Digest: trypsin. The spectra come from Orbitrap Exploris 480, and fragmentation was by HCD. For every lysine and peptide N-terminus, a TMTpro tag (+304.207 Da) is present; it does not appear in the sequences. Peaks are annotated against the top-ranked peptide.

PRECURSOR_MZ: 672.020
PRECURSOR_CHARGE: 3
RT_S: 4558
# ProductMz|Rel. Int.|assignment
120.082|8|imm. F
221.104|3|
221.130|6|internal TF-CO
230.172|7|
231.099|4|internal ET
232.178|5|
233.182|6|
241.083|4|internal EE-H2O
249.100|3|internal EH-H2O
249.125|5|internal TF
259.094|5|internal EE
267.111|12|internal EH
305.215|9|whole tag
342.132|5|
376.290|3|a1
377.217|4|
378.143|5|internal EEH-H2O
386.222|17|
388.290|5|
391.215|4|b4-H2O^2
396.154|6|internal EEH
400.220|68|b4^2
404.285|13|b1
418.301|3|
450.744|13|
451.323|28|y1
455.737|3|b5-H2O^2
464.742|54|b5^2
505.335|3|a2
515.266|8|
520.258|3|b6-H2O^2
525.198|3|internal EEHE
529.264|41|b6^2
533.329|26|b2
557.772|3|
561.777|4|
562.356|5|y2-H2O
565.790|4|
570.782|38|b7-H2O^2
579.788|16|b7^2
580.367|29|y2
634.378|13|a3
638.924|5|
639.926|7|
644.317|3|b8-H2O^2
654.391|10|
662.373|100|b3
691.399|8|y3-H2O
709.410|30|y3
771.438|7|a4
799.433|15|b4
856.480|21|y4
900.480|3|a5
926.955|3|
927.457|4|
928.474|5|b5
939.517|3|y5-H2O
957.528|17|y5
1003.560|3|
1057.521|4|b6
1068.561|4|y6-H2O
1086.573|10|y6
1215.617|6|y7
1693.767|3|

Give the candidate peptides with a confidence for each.
VEEHEETFEEK
Probability correct: 0.99
Could also be: nothing close

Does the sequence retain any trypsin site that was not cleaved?
Zero missed sites.

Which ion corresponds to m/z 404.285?
You are looking at b1 at m/z 404.285, which corresponds to the first residue (V), charge 1+.

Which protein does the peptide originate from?
Neurofilament medium polypeptide (Nefm, P08553), residues 815 to 825.

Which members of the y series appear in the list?
y1, y2, y3, y4, y5, y6 and y7.